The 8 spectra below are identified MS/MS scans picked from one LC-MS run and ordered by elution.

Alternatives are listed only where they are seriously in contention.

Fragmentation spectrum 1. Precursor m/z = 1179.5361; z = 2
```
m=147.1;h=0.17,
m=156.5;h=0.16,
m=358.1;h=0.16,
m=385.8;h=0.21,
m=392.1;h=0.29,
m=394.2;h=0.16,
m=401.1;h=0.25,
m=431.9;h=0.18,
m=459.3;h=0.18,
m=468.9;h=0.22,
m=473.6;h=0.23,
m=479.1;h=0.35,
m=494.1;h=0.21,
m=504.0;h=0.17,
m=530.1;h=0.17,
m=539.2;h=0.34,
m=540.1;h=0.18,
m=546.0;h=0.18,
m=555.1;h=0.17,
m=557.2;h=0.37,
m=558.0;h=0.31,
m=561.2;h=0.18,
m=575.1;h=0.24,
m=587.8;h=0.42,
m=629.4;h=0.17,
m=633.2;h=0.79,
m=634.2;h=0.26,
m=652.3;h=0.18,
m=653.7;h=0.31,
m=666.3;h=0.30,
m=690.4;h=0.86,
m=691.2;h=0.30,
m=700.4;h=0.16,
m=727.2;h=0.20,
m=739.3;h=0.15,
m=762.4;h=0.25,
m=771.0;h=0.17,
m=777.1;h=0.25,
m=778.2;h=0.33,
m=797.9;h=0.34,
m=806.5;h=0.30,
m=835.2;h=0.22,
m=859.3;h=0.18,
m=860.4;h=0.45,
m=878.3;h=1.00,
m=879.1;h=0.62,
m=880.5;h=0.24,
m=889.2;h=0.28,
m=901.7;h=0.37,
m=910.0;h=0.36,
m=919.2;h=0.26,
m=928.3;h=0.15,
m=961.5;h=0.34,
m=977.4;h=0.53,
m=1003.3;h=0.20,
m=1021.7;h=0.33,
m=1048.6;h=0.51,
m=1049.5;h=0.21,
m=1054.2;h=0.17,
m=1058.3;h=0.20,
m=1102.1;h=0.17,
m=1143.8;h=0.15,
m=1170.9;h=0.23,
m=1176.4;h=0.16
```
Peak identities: 147.1 = y(1), 392.1 = y(4), 479.1 = y(5), 633.2 = y(7), 690.4 = y(8), 777.1 = y(9), 878.3 = y(10), 977.4 = y(11), 1048.6 = y(12), 504.0 = b(7), 575.1 = b(8), 358.1 = b(5)-H2O, 557.2 = b(8)-H2O, 889.2 = b(12)-H2O, 691.2 = y(8) iso1, 879.1 = y(10) iso1, 1049.5 = y(12) iso1
Candidates, best first:
* SSSGGAGASTGSGTSSAAVTSGPGSGSTK 90%
Intensity explained: 39%
From protein: Homeotic protein female sterile (fs(1)h, P13709)
Residues whose order the peaks leave open: S1-G7, S9-A17, P23-G24, G26-T28

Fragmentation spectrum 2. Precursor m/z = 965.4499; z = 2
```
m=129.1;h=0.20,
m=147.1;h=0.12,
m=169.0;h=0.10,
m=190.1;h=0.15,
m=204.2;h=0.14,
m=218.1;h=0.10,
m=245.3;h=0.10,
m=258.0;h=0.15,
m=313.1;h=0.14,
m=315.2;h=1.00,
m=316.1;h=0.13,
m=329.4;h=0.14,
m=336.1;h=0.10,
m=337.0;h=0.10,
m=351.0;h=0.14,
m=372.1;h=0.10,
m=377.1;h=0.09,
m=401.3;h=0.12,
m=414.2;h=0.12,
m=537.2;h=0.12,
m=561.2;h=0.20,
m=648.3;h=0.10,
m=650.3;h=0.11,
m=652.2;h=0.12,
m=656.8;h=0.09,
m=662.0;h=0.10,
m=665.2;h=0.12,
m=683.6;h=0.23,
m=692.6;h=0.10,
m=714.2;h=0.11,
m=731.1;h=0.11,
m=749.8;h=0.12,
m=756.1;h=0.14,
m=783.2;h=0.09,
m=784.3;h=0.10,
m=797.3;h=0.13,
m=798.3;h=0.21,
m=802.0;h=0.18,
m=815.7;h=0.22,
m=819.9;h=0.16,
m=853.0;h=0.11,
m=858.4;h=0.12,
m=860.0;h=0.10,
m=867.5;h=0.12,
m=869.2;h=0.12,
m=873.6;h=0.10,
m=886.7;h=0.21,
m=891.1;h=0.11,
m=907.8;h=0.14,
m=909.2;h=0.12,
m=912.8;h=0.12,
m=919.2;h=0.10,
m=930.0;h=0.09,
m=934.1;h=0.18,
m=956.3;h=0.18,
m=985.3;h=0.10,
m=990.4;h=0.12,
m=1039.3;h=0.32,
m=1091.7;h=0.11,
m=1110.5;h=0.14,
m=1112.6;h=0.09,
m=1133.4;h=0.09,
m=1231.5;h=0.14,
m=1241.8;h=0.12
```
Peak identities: 147.1 = y(1), 218.1 = y(2), 315.2 = y(3), 414.2 = y(4), 683.6 = y(7), 797.3 = y(8), 1039.3 = y(11), 1110.5 = y(12), 190.1 = b(1), 561.2 = b(4), 648.3 = b(5), 891.1 = b(8), 1133.4 = b(11), 129.1 = y(1)-H2O, 731.1 = b(6)-H2O, 956.3 = parent-H2O^2
Candidates, best first:
* (+42.01)-M(+15.99)EQNSTAAGNANPATVPAK 99%
Intensity explained: 36%
Residues whose order the peaks leave open: E2-N4, T6-A7, G9-A11, P13-T15

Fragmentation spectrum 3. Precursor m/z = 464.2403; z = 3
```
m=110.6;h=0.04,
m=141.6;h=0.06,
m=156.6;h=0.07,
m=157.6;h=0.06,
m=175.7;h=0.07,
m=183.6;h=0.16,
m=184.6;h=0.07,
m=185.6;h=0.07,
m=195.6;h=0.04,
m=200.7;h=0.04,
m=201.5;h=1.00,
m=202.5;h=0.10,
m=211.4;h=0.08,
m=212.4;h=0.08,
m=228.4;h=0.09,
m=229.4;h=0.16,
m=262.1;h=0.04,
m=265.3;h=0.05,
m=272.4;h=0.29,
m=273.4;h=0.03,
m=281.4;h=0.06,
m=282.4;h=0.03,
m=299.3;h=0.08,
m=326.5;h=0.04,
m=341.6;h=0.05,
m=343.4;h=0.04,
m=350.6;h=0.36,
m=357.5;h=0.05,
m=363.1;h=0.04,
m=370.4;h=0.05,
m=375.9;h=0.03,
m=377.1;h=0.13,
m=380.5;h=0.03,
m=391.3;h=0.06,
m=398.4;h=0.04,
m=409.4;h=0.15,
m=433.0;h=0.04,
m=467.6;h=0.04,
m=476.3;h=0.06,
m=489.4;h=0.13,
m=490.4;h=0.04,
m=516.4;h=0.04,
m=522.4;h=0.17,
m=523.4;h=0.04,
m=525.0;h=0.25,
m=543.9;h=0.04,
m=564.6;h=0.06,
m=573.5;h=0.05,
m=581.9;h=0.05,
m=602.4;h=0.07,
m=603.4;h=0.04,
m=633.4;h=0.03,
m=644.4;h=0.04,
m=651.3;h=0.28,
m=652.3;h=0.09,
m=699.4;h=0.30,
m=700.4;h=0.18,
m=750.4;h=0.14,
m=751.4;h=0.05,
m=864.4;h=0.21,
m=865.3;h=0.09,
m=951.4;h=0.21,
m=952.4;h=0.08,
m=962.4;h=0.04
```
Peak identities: 272.4 = y(2), 409.4 = y(3), 522.4 = y(4), 651.3 = y(5), 750.4 = y(6), 375.9 = y(6)^2, 864.4 = y(7), 951.4 = y(8), 476.3 = y(8)^2, 525.0 = y(9)^2, 350.6 = y(9)^3, 581.9 = y(10)^2, 343.4 = b(3), 391.3 = y(3)-H2O, 633.4 = y(5)-H2O, 201.5 = a(2), 523.4 = y(4) iso1, 652.3 = y(5) iso1, 751.4 = y(6) iso1, 865.3 = y(7) iso1, 952.4 = y(8) iso1
Candidates, best first:
* DINPSNVELHPR 99%
Intensity explained: 55%
Residues whose order the peaks leave open: D1-I2, P11-R12

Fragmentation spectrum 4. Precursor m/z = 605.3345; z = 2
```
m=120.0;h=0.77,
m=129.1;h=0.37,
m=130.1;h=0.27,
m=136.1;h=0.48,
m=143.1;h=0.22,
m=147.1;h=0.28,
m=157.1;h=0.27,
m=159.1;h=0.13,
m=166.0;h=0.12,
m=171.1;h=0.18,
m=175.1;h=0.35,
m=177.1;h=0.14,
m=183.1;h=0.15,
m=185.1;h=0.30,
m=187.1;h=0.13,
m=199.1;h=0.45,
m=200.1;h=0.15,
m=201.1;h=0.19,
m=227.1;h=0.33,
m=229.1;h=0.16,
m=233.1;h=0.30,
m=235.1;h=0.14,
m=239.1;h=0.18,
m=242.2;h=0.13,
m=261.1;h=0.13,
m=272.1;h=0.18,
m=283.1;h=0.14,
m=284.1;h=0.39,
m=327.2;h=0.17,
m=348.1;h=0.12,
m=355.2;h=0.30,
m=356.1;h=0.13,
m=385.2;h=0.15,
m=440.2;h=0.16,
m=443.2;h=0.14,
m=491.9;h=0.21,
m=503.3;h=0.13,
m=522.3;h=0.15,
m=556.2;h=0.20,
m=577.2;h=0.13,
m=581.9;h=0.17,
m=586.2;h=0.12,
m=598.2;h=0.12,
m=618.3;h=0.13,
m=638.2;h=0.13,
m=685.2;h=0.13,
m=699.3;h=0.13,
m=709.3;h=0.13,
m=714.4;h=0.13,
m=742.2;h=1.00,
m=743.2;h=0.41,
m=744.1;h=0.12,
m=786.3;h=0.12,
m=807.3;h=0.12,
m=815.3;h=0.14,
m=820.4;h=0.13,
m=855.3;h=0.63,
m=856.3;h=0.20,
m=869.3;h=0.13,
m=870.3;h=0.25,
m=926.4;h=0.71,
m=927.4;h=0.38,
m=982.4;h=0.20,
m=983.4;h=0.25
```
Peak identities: 175.1 = y(1), 556.2 = y(4), 685.2 = y(5), 742.2 = y(6), 855.3 = y(7), 926.4 = y(8), 171.1 = b(2), 284.1 = b(3), 355.2 = b(4), 157.1 = y(1)-H2O, 870.3 = b(9)-H2O, 143.1 = a(2), 327.2 = a(4), 440.2 = a(5), 120.0 = immonium F, 136.1 = immonium Y, 743.2 = y(6) iso1, 856.3 = y(7) iso1, 927.4 = y(8) iso1
Candidates, best first:
* GLIALGEYAFR 99%
Intensity explained: 48%
Residues whose order the peaks leave open: G1-L2, Y8-F10

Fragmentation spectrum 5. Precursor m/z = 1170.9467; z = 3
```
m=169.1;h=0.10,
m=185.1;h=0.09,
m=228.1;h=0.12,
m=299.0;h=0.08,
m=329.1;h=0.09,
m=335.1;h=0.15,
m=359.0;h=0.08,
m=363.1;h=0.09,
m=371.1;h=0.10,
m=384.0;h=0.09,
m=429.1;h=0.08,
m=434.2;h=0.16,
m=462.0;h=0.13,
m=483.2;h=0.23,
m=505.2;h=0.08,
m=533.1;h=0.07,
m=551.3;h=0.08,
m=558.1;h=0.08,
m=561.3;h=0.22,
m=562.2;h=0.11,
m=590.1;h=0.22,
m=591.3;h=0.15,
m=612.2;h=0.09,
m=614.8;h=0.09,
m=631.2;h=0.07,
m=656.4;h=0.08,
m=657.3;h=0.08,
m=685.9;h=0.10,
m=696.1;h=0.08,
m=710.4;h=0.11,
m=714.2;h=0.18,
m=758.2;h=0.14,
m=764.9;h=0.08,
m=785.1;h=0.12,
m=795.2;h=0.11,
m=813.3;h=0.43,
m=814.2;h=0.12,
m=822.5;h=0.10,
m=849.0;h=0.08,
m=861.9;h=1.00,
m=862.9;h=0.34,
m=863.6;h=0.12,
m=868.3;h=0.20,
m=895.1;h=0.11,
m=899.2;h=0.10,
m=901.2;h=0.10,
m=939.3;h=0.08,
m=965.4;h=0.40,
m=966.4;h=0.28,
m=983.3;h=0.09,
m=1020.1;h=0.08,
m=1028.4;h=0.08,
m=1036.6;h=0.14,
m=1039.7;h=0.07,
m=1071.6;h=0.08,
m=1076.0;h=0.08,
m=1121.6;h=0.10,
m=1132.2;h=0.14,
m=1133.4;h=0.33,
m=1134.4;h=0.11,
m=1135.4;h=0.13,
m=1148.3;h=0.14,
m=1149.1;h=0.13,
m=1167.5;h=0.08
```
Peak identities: 335.1 = y(3), 561.3 = y(5), 868.3 = y(8), 965.4 = y(9), 483.2 = y(9)^2, 1036.6 = y(10), 1133.4 = y(11), 631.2 = y(12)^2, 764.9 = y(15)^2, 813.3 = y(16)^2, 861.9 = y(17)^2, 1071.6 = y(31)^3, 299.0 = b(3), 462.0 = b(4), 895.1 = b(17)^2, 1076.0 = b(21)^2, 657.3 = y(6)-NH3, 966.4 = y(9) iso1, 1134.4 = y(11) iso1
Candidates, best first:
* GLQYPFPSHPPLPNTAAPPPAVQPAPPPLPEMGK 90%
Intensity explained: 46%
From protein: Protein split ends (spen, Q8SX83)
Residues whose order the peaks leave open: G1-Q3, P5-A17, P20-A21, P27-L29, P30-E31, M32-K34

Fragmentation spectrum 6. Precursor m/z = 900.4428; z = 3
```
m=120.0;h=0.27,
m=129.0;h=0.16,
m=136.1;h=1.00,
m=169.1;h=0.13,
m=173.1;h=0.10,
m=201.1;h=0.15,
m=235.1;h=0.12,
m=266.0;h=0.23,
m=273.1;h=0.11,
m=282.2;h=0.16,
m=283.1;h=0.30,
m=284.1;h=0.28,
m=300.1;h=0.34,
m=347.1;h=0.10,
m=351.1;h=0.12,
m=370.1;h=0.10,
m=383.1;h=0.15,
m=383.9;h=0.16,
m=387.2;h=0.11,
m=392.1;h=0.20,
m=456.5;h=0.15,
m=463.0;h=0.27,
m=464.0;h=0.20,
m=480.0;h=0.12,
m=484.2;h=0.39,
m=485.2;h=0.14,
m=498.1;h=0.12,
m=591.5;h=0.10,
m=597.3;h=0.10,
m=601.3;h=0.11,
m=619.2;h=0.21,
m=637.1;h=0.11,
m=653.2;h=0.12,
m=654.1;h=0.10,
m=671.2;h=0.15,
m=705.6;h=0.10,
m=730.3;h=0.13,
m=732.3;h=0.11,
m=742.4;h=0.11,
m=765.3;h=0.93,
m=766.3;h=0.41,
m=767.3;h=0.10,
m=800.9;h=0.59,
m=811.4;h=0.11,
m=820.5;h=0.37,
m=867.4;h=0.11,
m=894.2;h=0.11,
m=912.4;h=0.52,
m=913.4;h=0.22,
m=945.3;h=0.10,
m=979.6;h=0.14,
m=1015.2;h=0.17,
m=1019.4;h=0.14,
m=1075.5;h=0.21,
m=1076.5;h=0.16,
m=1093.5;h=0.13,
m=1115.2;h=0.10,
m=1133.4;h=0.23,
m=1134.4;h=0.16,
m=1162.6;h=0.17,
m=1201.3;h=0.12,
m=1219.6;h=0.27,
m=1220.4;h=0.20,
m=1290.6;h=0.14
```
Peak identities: 284.1 = y(2), 484.2 = y(4), 597.3 = y(5), 765.3 = y(7), 912.4 = y(8), 1075.5 = y(9), 1162.6 = y(10), 1219.6 = y(11), 1290.6 = y(12), 979.6 = y(17)^2, 1015.2 = y(18)^2, 1093.5 = y(20)^2, 800.9 = y(22)^3, 300.1 = b(3), 387.2 = b(4), 671.2 = b(7), 742.4 = b(8), 1133.4 = b(11), 705.6 = b(13)^2, 129.0 = y(1)-H2O, 283.1 = b(3)-NH3, 498.1 = b(5)-NH3, 653.2 = b(7)-H2O or y(17)^3, 120.0 = immonium F, 136.1 = immonium Y, 485.2 = y(4) iso1, 766.3 = y(7) iso1, 913.4 = y(8) iso1, 1076.5 = y(9) iso1, 1134.4 = b(11) iso1, 1220.4 = y(11) iso1
Candidates, best first:
* NGQSQGVAFEDIYAGSYFPAISIHK 99%
Intensity explained: 64%
From protein: Set1/Ash2 histone methyltransferase complex subunit ASH2 (ash2, Q94545)
Residues whose order the peaks leave open: N1-Q3, G6-V7, F9-D11, I12-Y13, P19-A20, S22-I23, H24-K25

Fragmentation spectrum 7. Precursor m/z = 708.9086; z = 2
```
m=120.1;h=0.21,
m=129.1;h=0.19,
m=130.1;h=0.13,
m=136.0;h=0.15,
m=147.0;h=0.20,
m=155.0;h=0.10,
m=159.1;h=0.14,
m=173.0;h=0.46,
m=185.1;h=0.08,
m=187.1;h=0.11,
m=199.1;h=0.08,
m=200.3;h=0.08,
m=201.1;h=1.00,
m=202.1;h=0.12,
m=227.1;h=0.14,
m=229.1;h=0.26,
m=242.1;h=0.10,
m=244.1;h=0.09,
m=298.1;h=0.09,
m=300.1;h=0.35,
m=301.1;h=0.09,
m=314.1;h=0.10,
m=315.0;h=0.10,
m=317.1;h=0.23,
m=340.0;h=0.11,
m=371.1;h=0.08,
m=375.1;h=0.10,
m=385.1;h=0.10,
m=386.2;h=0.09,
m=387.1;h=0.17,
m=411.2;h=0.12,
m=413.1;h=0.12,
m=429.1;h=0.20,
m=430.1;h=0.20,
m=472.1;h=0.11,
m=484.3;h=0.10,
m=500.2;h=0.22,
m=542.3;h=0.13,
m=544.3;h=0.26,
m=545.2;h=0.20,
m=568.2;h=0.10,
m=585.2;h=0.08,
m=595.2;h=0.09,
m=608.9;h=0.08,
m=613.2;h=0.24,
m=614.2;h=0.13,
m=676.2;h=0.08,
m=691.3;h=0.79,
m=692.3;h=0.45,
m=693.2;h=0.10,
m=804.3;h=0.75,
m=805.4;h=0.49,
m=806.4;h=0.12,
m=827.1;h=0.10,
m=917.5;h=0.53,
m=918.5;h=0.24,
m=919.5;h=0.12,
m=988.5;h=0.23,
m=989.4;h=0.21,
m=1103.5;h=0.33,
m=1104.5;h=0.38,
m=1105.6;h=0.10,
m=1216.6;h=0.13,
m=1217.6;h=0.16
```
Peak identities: 147.0 = y(1), 317.1 = y(3), 544.3 = y(5), 691.3 = y(6), 804.3 = y(7), 917.5 = y(8), 988.5 = y(9), 1103.5 = y(10), 1216.6 = y(11), 608.9 = y(11)^2, 201.1 = b(2), 314.1 = b(3), 429.1 = b(4), 500.2 = b(5), 613.2 = b(6), 129.1 = y(1)-H2O, 242.1 = y(2)-H2O, 300.1 = y(3)-NH3, 411.2 = b(4)-H2O, 595.2 = b(6)-H2O, 173.0 = a(2), 472.1 = a(5), 120.1 = immonium F, 614.2 = b(6) iso1, 692.3 = y(6) iso1, 805.4 = y(7) iso1, 918.5 = y(8) iso1
Candidates, best first:
* AELDALLFNLGIK 99%
Intensity explained: 64%
From protein: PTB domain-containing adapter protein ced-6 (ced-6, Q7JUY7)
Residues whose order the peaks leave open: A1-E2, N9-L10, G11-I12

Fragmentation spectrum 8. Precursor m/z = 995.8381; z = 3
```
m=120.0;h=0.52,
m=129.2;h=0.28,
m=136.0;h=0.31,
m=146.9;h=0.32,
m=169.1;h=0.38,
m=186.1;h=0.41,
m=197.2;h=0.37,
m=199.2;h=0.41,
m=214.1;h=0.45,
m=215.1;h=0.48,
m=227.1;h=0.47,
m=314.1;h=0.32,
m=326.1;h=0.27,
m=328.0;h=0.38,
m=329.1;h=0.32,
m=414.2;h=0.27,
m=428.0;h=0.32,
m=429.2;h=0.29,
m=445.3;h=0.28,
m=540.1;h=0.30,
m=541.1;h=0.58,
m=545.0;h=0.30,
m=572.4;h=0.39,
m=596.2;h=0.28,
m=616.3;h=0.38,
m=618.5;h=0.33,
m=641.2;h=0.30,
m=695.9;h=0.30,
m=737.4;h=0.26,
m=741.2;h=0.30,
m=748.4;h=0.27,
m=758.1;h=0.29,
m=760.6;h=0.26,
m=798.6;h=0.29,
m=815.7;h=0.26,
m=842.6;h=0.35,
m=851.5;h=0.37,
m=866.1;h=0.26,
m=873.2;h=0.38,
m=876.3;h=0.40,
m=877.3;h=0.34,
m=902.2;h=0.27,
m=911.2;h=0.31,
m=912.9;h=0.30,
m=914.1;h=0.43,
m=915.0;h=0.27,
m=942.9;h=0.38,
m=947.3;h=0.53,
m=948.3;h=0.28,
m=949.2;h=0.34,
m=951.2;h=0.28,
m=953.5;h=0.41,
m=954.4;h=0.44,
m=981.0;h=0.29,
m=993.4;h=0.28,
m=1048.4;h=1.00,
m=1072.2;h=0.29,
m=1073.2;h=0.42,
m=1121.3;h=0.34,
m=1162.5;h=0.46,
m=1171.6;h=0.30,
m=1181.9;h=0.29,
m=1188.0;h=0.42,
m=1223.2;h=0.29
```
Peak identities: 146.9 = y(1), 616.3 = y(6), 876.3 = y(8), 947.3 = y(9), 1048.4 = y(10), 873.2 = y(16)^2, 902.2 = y(17)^2, 1223.2 = y(23)^2, 815.7 = y(23)^3, 214.1 = b(2), 428.0 = b(4), 541.1 = b(5), 912.9 = b(17)^2, 120.0 = immonium F, 948.3 = y(9) iso1
Candidates, best first:
* VNVDIVSFGDHGNNNEILTAFINALNGK 90%
Intensity explained: 28%
From protein: 26S proteasome non-ATPase regulatory subunit 4 (Rpn10, P55035)
Residues whose order the peaks leave open: V1-N2, V3-D4, V6-H11, N13-I17, F21-I22, N23-G27

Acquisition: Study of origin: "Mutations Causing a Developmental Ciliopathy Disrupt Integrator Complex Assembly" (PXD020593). The study covers Drosophila melanogaster and Homo sapiens. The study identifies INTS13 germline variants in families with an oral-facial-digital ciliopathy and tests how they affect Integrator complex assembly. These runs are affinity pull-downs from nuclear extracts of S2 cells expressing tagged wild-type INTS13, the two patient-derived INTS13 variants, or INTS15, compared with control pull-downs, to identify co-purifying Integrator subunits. Conditions of this sample: strain: S2. Peptides were produced with trypsin as the protease. Data were collected on Orbitrap Fusion. Low-resolution MS/MS; allow 0.5 m/z on fragment masses.